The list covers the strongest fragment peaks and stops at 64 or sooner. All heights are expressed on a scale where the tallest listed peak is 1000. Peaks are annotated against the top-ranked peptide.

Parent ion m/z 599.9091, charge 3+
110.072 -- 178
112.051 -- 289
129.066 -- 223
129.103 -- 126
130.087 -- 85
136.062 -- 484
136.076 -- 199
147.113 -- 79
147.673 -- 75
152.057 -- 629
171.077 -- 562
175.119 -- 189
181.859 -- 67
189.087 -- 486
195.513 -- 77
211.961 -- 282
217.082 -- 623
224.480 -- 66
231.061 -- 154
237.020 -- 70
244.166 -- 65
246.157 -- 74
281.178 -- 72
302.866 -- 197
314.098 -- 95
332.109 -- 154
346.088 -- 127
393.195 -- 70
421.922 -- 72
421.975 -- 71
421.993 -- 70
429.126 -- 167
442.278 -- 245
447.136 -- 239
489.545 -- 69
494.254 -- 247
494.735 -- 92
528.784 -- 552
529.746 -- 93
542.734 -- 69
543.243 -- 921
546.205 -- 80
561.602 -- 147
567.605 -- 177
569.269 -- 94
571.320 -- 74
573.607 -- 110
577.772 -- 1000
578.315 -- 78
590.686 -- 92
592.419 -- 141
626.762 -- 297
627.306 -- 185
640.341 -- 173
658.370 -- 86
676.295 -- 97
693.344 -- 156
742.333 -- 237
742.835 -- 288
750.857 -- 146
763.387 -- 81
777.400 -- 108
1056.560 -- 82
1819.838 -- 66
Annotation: 110.072 [imm(H)] | 175.119 [y1] | 189.087 [a2] | 217.082 [b2] | 246.157 [y2] | 314.098 [b3-18] | 332.109 [b3] | 346.088 [internal DDD] | 429.126 [b4-18] | 442.278 [y4] | 447.136 [b4] | 489.545 [y12^3] | 494.735 [y8^2] | 546.205 [b5] | 571.320 [y5] | 577.772 [y10-98^2] | 626.762 [y10^2] | 627.306 [y11-98^2] | 640.341 [y6-98] | 676.295 [y11^2] | 742.333 [y13-98^2] | 742.835 [y13-98^2 13C] | 777.400 [y7-98]
Potential peptides:
1. TDDDVPS(+79.97)LHS(+79.97)EPVAR	very strong
PTMs: phosphorylation on S7 and phosphorylation on S10; Calculated mass: 1796.7019 Da; Precursor mass error: +2.0 ppm; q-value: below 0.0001; Protein's organism: Homo sapiens; Neutral mass: 1796.705 Da; Residues whose order the peaks leave open: T1-D2, P6-S7, L8-S10, P12-V13

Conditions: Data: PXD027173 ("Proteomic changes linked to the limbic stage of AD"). Sample source (organism): Homo sapiens. Conditions of this sample: material: brain tissue, entorhinal cortex; clinical group: Alzheimer's disease (Braak stage III-IV); extract: Fe(III)-IMAC phosphopeptide enrichment. Digestion enzyme: trypsin. Instrument: Q Exactive HF; fragmentation: HCD.